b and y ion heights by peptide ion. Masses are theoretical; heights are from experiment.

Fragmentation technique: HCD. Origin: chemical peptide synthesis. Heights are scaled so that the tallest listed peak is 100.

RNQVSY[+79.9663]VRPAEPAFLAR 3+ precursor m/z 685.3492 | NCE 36
(175.119; 84)[y1] (271.151; 15)[b2] (337.703; 4)[y6++] (399.210; 13)[b3] (486.269; 9)[y9++]
(498.278; 18)[b4] (506.309; 8)[y4] (542.258; 56)[b8++] (564.320; 9)[y10++] (577.346; 4)[y5]
(585.310; 18)[b5] (613.854; 4)[y11++] (626.303; 10)[b10++] (674.398; 100)[y6] (690.825; 61)[b11++]
(735.369; 9)[y12++] (774.870; 44)[b13++] (778.885; 27)[y13++] (803.441; 14)[y7] (828.340; 13)[b6]
(848.404; 50)[b14++] (874.478; 12)[y8] (892.448; 4)[y15++] (904.946; 25)[b15++] (927.408; 11)[b7]
(940.464; 20)[b16++] (949.470; 28)[y16++] (971.531; 93)[y9]

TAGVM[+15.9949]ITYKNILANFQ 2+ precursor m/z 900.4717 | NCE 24
(147.076; 42)[y1] (173.092; 4)[b2] (230.114; 13)[b3] (294.145; 100)[y2] (329.182; 16)[b4]
(408.188; 43)[y3] (476.217; 17)[b5] (479.225; 43)[y4] (548.279; 2)[b10++] (589.301; 23)[b6]
(592.309; 27)[y5] (604.821; 7)[b11++] (661.363; 8)[b12++] (690.349; 10)[b7] (696.881; 20)[b13++]
(705.393; 5)[y6] (736.384; 4)[y12++] (753.903; 36)[b14++] (785.919; 1)[y13++] (814.429; 2)[y14++]
(819.436; 12)[y7] (827.437; 68)[b15++] (853.412; 9)[b8] (947.531; 13)[y8] (981.507; 6)[b9]
(1095.550; 8)[b10] (1110.594; 14)[y9] (1208.634; 36)[b11] (1211.642; 28)[y10] (1321.718; 57)[b12]
(1324.726; 12)[y11] (1392.755; 46)[b13] (1471.761; 17)[y12] (1506.798; 32)[b14] (1653.867; 6)[b15]

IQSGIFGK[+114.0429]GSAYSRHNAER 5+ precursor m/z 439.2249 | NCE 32
(175.119; 10)[y1] (242.150; 10)[b2] (304.162; 2)[y2] (313.654; 1)[y5++] (329.182; 2)[b3]
(344.837; 2)[y8+++] (368.516; 1)[y9+++] (375.199; 3)[y3] (386.203; 7)[b4] (391.704; 1)[y6++]
(416.534; 1)[y11+++] (435.220; 15)[y7++] (489.242; 4)[y4] (497.247; 7)[y12+++] (499.287; 3)[b5]
(516.254; 6)[y13+++] (516.752; 19)[y8++] (552.271; 18)[y9++] (565.277; 7)[y14+++] (595.787; 18)[y10++]
(624.297; 100)[y11++] (626.300; 6)[y5] (630.319; 1)[b17+++] (745.366; 13)[y12++] (773.877; 15)[y13++]
(847.411; 4)[y14++]

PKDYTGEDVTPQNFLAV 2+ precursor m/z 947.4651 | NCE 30
(118.086; 4)[y1] (189.123; 16)[y2] (226.155; 15)[b2] (302.207; 7)[y3] (341.182; 10)[b3]
(449.276; 3)[y4] (504.245; 13)[b4] (553.754; 3)[b10++] (563.319; 1)[y5] (602.280; 3)[b11++]
(605.293; 17)[b5] (662.314; 6)[b6] (666.309; 14)[b12++] (723.331; 58)[b13++] (788.430; 36)[y7]
(791.357; 26)[b7] (796.865; 71)[b14++] (853.407; 14)[b15++] (888.926; 8)[b16++] (889.478; 12)[y8]
(906.384; 27)[b8] (1005.452; 44)[b9] (1106.500; 100)[b10] (1203.553; 3)[b11] (1331.611; 15)[b12]
(1390.685; 2)[y13] (1445.654; 12)[b13] (1592.723; 7)[b14] (1705.807; 2)[b15]

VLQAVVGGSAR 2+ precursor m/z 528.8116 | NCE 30
(175.119; 3)[y1] (213.160; 32)[b2] (246.156; 1)[y2] (273.653; 4)[y6++] (333.188; 2)[y3]
(341.218; 31)[b3] (390.210; 14)[y4] (412.255; 31)[b4] (422.735; 12)[y9++] (447.231; 79)[y5]
(479.277; 4)[y10++] (511.324; 15)[b5] (546.299; 100)[y6] (610.392; 3)[b6] (645.368; 59)[y7]
(716.405; 86)[y8] (811.467; 3)[b9] (844.464; 56)[y9] (957.548; 3)[y10]

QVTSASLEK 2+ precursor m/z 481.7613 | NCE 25
(147.113; 18)[y1] (228.134; 20)[b2] (276.155; 13)[y2] (317.674; 1)[y6++] (329.182; 5)[b3]
(368.198; 36)[y7++] (389.239; 8)[y3] (476.271; 38)[y4] (547.309; 37)[y5] (634.341; 55)[y6]
(735.388; 100)[y7] (816.410; 3)[b8] (834.457; 5)[y8]

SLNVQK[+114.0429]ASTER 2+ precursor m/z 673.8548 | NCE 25
(175.119; 10)[y1] (201.123; 17)[b2] (304.162; 7)[y2] (315.166; 46)[b3] (405.209; 14)[y3]
(414.235; 30)[b4] (467.241; 10)[y7++] (492.241; 41)[y4] (516.775; 19)[y8++] (542.293; 12)[b5]
(563.278; 59)[y5] (573.797; 100)[y9++] (630.339; 8)[y10++] (784.431; 18)[b6] (805.416; 57)[y6]
(855.468; 14)[b7] (933.475; 96)[y7] (942.500; 5)[b8] (1032.543; 56)[y8] (1043.548; 3)[b9]
(1146.586; 25)[y9] (1172.591; 4)[b10]